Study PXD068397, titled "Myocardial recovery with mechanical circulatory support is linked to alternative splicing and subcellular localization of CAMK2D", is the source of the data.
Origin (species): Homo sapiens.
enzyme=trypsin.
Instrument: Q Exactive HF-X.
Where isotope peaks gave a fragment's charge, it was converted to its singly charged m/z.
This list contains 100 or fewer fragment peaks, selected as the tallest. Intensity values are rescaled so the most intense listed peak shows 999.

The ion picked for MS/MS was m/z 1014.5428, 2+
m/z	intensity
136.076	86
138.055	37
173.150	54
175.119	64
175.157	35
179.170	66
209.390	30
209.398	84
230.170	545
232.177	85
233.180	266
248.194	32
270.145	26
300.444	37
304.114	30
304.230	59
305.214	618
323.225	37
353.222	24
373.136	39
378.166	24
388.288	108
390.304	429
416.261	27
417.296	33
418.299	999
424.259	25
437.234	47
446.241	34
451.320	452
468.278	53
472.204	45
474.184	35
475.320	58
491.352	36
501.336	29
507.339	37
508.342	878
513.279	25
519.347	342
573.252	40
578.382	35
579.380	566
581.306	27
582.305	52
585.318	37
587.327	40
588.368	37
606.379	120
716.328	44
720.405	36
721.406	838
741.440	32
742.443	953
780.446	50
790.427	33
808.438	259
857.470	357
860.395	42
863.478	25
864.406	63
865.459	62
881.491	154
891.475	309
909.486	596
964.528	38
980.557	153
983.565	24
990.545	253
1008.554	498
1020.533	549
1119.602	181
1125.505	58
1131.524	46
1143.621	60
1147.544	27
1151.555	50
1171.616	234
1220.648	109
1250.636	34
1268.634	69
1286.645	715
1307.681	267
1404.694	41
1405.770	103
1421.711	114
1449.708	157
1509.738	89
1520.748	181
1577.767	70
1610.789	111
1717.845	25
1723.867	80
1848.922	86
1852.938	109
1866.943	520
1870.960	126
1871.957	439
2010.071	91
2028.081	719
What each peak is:
- 136.076: Y immonium
- 304.114: int TSD
- 305.214: whole tag
- 378.166: int VYD
- 390.304: a1
- 418.299: b1
- 451.320: y1
- 491.352: a2
- 501.336: b2-H2O
- 508.342: y2
- 519.347: b2
- 578.382: a3
- 579.380: y3
- 588.368: b3-H2O
- 606.379: b3
- 721.406: b4
- 742.443: y4
- 780.446: a5
- 790.427: b5-H2O
- 808.438: b5
- 857.470: y5
- 881.491: a6
- 891.475: b6-H2O
- 909.486: b6
- 980.557: a7
- 990.545: b7-H2O
- 1008.554: b7
- 1020.533: y6
- 1119.602: y7
- 1143.621: a8
- 1171.616: b8
- 1220.648: y8
- 1268.634: b9-H2O
- 1286.645: b9
- 1307.681: y9
- 1404.694: y10-H2O
- 1421.711: a10
- 1449.708: b10
- 1509.738: y11
- 1520.748: b11
- 1577.767: b12
- 1610.789: y12
- 2028.081: parent
Proposed sequence: [TMTpro]-LTSDSTVYDYAGK[TMTpro] (prob. 99%)
Formula: C78[13C]14H144N16[15N]4O30
Calculated mass: 2027.0708 Da
Mass error: +0.1 ppm
Matched intensity: 74%
Backbone bonds with an ion: 12 of 12
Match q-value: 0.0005
Species: Homo sapiens
Order taken from the database: none